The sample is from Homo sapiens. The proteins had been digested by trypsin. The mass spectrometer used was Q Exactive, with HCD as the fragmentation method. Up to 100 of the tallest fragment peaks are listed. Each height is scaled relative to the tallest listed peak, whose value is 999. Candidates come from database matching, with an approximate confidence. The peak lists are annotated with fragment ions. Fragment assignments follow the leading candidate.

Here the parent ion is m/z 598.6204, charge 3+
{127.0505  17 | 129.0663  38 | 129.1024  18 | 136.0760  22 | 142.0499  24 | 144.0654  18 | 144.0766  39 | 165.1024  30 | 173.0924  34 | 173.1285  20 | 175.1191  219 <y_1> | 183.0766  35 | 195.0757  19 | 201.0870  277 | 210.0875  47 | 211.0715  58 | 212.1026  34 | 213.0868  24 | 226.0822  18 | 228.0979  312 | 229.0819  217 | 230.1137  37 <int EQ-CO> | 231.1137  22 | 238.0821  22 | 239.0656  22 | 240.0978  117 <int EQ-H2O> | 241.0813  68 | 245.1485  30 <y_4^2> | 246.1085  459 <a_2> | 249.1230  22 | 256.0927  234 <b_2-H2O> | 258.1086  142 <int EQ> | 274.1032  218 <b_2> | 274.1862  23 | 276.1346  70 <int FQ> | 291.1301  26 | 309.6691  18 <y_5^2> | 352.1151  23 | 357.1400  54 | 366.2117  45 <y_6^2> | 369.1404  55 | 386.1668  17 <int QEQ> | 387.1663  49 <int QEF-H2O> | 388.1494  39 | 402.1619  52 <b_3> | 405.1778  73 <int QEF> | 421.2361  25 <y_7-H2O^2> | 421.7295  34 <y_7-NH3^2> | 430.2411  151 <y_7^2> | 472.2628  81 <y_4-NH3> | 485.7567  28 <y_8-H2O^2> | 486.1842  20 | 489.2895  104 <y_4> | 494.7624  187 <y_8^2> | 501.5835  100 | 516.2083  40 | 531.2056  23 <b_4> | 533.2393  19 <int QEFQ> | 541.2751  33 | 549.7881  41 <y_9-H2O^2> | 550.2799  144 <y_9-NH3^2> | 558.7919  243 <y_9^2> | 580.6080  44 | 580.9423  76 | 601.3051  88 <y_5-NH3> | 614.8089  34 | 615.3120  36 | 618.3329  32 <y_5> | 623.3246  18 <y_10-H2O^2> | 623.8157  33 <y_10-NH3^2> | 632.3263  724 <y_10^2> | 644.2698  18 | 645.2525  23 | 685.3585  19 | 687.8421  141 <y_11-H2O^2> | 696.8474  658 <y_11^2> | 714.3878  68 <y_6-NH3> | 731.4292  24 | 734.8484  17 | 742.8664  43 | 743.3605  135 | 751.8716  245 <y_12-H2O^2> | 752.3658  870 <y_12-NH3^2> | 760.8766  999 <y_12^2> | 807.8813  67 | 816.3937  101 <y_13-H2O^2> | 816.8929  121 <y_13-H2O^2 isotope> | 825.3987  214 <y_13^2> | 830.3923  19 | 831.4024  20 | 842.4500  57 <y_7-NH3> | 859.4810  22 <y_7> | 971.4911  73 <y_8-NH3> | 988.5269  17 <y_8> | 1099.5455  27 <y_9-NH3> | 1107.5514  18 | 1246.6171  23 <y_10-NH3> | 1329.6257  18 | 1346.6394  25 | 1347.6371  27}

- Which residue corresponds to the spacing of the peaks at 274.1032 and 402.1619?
  Observed 128.0587, residue mass 128.0586, matched to glutamine (Q).

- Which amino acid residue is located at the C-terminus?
  Arginine, written R.

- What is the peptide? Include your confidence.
  [+57.0215]-SEQEFQEQLESARR
Reliability: 0.90

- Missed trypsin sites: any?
  1, located after R13.

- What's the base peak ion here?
  m/z 760.8766 represents y_12^2, namely the last 12 residues (QEFQEQLESARR), charge 2+.